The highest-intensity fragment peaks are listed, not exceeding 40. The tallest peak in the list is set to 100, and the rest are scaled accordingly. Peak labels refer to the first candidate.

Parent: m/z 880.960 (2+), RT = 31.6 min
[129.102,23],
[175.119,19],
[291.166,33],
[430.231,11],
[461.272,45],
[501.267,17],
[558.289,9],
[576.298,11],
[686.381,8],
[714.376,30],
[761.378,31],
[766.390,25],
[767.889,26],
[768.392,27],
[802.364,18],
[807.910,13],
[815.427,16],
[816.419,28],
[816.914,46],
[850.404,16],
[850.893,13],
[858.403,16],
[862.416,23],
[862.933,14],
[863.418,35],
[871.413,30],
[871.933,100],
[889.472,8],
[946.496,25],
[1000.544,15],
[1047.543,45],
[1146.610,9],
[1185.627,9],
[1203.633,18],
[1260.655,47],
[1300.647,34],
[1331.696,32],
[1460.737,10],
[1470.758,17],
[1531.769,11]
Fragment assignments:
y3 +GSK: 291.166
y5 +GI: 461.272
y6 +D: 576.298
y8 +GQ: 761.378
y9 +K: 889.472
y10 +G: 946.496
y11 +T: 1047.543
y12 +V: 1146.610
y13 +G: 1203.633
y14 +G: 1260.655
y15 +A: 1331.696
y16 +E: 1460.737
y17 +A: 1531.769
y17^2: 766.390
y18^2 +T: 816.914
b4: 430.231
b5 +A: 501.267
b6 +G: 558.289
b8 +GV: 714.376
b9 +T: 815.427
b11 +GK: 1000.544
b13 +GQ: 1185.627
b14 +D: 1300.647
b16 +GI: 1470.758
b18^2 +GS: 807.910
y1-18: 129.102
a8: 686.381
Top candidate: KTAEAGGVTGKGQDGIGSK
ID confidence: 0.99
Other contenders: none
Modifications: none | Calculated monoisotopic mass: 1759.9064 Da | Explained intensity: 62% | Bond coverage: 15 of 18 | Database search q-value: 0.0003 | Protein: Poly [ADP-ribose] polymerase 1 (PARP1, P09874) | Protein's organism: Homo sapiens | Measured neutral mass: 1759.905 Da | Residues the ladder does not order: G12-Q13, G15-I16, G17-S18

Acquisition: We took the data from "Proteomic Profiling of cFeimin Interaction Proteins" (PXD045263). The sample originates from Homo sapiens. Recorded for this sample: strain: HSkMC; material: skeletal muscle cells; genotype: overexpression of Flag-tagged cFeimin; treatment: adenoviral infection; bait Flag-cFeimin; time: 48 h differentiation; extract: anti-Flag (DYKDDDK) agarose pull-down; fraction: gel region 75-150 kDa. Protease: trypsin. The measurements used Orbitrap Fusion as the mass spectrometer and HCD for fragmentation.